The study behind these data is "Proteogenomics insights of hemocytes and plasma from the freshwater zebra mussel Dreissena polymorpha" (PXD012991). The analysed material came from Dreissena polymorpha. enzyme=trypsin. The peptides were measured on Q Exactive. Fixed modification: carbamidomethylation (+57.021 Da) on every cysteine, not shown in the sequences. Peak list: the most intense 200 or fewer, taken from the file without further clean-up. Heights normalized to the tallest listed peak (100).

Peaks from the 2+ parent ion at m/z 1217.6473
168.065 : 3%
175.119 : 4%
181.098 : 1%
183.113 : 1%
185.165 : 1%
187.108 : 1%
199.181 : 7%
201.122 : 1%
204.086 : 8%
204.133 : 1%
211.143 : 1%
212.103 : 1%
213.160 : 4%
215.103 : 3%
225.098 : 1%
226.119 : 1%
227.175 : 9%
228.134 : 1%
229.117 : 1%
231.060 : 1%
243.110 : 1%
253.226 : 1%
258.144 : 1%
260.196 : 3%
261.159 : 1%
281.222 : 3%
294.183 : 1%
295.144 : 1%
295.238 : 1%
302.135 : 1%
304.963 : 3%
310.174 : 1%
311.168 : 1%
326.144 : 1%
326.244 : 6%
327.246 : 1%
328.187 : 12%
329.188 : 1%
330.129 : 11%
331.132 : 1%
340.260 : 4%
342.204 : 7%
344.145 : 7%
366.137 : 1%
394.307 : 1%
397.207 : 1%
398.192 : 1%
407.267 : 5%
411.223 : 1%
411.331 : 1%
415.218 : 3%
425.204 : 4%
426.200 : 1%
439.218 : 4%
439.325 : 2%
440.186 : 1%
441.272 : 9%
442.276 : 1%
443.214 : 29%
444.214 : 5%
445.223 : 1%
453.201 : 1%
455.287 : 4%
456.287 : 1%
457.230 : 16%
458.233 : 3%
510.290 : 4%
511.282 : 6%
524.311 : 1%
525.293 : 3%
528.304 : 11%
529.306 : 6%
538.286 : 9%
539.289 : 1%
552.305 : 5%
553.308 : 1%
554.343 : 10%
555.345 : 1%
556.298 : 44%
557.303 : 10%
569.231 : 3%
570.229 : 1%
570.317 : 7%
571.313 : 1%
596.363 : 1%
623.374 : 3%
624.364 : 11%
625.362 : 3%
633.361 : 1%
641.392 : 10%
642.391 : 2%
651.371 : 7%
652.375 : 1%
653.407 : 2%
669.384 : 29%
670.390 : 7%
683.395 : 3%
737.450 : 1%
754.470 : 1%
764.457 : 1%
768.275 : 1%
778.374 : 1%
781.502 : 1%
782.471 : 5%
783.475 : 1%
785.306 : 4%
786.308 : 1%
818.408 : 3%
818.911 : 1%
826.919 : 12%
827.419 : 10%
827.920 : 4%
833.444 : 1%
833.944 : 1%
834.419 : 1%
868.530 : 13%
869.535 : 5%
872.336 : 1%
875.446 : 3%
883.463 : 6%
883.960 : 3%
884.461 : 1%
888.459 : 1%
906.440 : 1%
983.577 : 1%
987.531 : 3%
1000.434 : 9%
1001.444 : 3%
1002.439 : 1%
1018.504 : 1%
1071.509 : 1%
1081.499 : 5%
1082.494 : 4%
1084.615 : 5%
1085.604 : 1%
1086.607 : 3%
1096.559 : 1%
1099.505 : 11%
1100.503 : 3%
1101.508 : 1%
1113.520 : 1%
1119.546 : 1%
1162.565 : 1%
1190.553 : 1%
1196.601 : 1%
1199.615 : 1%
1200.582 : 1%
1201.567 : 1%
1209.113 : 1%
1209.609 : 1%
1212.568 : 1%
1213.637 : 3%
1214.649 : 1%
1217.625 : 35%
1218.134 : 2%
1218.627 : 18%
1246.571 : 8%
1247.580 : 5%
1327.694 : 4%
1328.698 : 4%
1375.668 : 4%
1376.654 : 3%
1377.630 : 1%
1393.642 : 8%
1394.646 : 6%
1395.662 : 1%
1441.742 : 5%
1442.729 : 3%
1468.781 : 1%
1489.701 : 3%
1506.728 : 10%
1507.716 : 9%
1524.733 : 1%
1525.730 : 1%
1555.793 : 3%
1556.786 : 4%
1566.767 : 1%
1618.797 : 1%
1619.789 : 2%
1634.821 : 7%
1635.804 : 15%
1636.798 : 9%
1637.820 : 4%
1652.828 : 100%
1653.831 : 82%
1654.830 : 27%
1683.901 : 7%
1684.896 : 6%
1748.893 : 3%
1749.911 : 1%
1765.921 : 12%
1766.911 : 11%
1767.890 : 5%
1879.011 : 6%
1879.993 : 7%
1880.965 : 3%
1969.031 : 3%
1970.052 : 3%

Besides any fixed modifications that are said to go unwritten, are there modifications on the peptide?
No reportable modification.

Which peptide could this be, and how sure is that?
LLDDVLLPNNNETDSKVFFLK (prob. 0.99)

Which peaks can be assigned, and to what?
  260.196 y(2)
  407.267 y(3)
  554.343 y(4)
  653.407 y(5)
  781.502 y(6)
  868.530 y(7)
  983.577 y(8)
  1084.615 y(9)
  1213.637 y(10)
  1327.694 y(11)
  1441.742 y(12)
  1555.793 y(13)
  1652.828 y(14)
  826.919 y(14)²⁺
  1765.921 y(15)
  883.463 y(15)²⁺
  1879.011 y(16)
  227.175 b(2)
  342.204 b(3)
  457.230 b(4)
  556.298 b(5)
  669.384 b(6)
  782.471 b(7)
  1566.767 b(14)
  1880.965 b(17)
  1634.821 y(14)-H2O
  818.408 y(14)-NH3²⁺
  1748.893 y(15)-NH3
  439.218 b(4)-H2O
  538.286 b(5)-H2O
  651.371 b(6)-H2O
  764.457 b(7)-H2O
  1635.804 b(15)-H2O
  199.181 a(2)
  528.304 a(5)
  641.392 a(6)
  754.470 a(7)
  185.165 int. VL-CO
  187.108 int. DV-CO
  211.143 int. LP
  212.103 int. PN
  213.160 int. VL
  215.103 int. DV
  231.060 int. DD
  261.159 int. FL
  295.144 int. FF
  326.144 int. PNN
  326.244 int. VLL
  328.187 int. DVL
  330.129 int. DDV
  344.145 int. LDD
  441.272 int. DVLL
  443.214 int. LDDV
  569.231 int. PNNNE
  327.246 int. VLL M+1
  329.188 int. DVL M+1
  331.132 int. DDV M+1
  442.276 int. DVLL M+1
  444.214 int. LDDV M+1
  458.233 b(4) M+1
  529.306 a(5) M+1
  539.289 b(5)-H2O M+1
  555.345 y(4) M+1
  557.303 b(5) M+1
  642.391 a(6) M+1
  652.375 b(6)-H2O M+1
  670.390 b(6) M+1
  783.475 b(7) M+1
  818.911 y(14)-NH3²⁺ M+1
  827.419 y(14)²⁺ M+1
  827.920 y(14)²⁺ M+2
  869.535 y(7) M+1
  883.960 y(15)²⁺ M+1
  884.461 y(15)²⁺ M+2
  1214.649 y(10) M+1
  1328.698 y(11) M+1
  1556.786 y(13) M+1
  1636.798 b(15)-H2O M+1
  1653.831 y(14) M+1
  1654.830 y(14) M+2
  1749.911 y(15)-NH3 M+1
  1766.911 y(15) M+1

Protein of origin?
14-3-3 domain-containing protein (DPMN_062437, A0A9D4C8W1), residues 101 to 121.

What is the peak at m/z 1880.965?
The ion b(17) gives the peak at m/z 1880.965; it corresponds to the first 17 residues (LLDDVLLPNNNETDSKV), charge 1+.

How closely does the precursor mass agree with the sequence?
Taking 1217.6468 as the calculated m/z, the error equals +0.4 ppm.

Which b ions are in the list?
b2, b3, b4, b5, b6, b7, b14 and b17.